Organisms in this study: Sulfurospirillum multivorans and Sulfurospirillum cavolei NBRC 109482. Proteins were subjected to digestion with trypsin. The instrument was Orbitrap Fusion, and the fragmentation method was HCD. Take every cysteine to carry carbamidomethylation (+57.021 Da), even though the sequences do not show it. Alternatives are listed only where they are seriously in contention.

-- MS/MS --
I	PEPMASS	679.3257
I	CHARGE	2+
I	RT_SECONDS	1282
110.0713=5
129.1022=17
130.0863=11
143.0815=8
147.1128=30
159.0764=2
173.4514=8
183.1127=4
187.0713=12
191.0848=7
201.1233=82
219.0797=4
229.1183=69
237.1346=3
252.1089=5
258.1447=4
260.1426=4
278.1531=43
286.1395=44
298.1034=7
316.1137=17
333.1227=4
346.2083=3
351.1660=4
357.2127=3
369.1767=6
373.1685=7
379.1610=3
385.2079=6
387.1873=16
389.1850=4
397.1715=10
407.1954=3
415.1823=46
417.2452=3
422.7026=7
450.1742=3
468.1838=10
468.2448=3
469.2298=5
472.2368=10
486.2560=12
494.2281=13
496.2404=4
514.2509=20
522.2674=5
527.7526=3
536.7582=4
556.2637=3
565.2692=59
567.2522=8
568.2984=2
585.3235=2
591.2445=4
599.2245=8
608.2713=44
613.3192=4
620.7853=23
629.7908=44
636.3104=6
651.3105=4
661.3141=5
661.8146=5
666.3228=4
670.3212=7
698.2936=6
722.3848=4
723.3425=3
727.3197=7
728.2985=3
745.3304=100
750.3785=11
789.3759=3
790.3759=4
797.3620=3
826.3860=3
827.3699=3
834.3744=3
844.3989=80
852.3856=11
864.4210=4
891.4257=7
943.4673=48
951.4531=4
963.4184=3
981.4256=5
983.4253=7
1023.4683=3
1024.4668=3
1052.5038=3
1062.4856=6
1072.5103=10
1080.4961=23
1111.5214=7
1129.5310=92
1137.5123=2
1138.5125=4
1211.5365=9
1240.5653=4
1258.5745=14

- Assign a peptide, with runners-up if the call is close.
  VEGEVVHNSEMK [0.99]

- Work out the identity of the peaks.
  - 147.1128: y1
- 278.1531: y2
- 407.1954: y3
- 494.2281: y4
- 608.2713: y5
- 745.3304: y6
- 373.1685: y6^2+
- 844.3989: y7
- 422.7026: y7^2+
- 943.4673: y8
- 472.2368: y8^2+
- 1072.5103: y9
- 536.7582: y9^2+
- 1129.5310: y10
- 565.2692: y10^2+
- 1258.5745: y11
- 629.7908: y11^2+
- 229.1183: b2
- 286.1395: b3
- 415.1823: b4
- 514.2509: b5
- 613.3192: b6
- 750.3785: b7
- 864.4210: b8
- 951.4531: b9
- 1080.4961: b10
- 1211.5365: b11
- 129.1022: y1-18
- 130.0863: y1-17
- 260.1426: y2-18
- 389.1850: y3-18
- 591.2445: y5-17
- 727.3197: y6-18
- 728.2985: y6-17
- 826.3860: y7-18
- 827.3699: y7-17
- 527.7526: y9-18^2+
- 1111.5214: y10-18
- 556.2637: y10-18^2+
- 1240.5653: y11-18
- 620.7853: y11-18^2+
- 397.1715: b4-18
- 496.2404: b5-18
- 1062.4856: b10-18
- 201.1233: a2
- 258.1447: a3
- 387.1873: a4
- 486.2560: a5
- 585.3235: a6
- 722.3848: a7
- 1052.5038: a10
- 670.3212: prec-18^2+
- 159.0764: internal-EG-28
- 187.0713: internal-EG
- 237.1346: internal-VH
- 252.1089: internal-HN
- 298.1034: internal-EGE-18
- 316.1137: internal-EGE
- 385.2079: internal-GEVV
- 468.1838: internal-HNSE
- 110.0713: immonium H

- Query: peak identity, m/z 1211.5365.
  At m/z 1211.5365 the ion is b11, which denotes the first 11 residues (VEGEVVHNSEM), charge 1+.